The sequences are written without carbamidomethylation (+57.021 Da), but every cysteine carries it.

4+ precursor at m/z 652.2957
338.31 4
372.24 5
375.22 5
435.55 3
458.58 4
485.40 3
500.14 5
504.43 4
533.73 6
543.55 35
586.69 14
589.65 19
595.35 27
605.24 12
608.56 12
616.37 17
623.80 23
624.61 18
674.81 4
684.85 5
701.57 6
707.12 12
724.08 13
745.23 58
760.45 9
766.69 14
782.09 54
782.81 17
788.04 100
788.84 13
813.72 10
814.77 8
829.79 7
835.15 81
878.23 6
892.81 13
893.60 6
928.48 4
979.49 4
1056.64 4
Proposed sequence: unassigned

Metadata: Digestion protease: trypsin. The instrument in this experiment was LTQ Orbitrap Velos. Fragment m/z values are accurate only to about 0.5.